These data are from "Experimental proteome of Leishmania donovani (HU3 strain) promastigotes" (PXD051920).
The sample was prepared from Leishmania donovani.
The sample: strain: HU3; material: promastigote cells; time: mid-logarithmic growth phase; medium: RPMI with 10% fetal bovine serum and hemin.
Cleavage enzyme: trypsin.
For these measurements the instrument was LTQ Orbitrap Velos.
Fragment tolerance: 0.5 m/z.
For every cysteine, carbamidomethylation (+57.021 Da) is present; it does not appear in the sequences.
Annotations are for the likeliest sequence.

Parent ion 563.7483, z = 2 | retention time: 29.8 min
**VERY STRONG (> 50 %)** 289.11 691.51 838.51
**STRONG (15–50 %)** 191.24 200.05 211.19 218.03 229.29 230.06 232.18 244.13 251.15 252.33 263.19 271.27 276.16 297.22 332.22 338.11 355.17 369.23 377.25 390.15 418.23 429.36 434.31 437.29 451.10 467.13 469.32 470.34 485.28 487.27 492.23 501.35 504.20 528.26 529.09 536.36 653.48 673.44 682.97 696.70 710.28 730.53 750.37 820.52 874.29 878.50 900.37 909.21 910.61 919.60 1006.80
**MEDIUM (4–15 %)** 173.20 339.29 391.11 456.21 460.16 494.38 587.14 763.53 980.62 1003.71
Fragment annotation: y2 276.16 | y3 377.25 | y6 691.51 | y7 838.51 | b2 218.03 | b3 289.11 | b7 750.37 | y4-H2O 487.27 | b2-H2O 200.05 | b3-H2O 271.27 | b4-H2O 418.23
Likeliest peptide: CGAFEGQTEK (95%)
Mods: only the fixed ones; Molecular formula: C46H71N13O18S; Calculated monoisotopic mass: 1125.4761 Da; Error: +5.3 ppm; Bond coverage: 5 of 9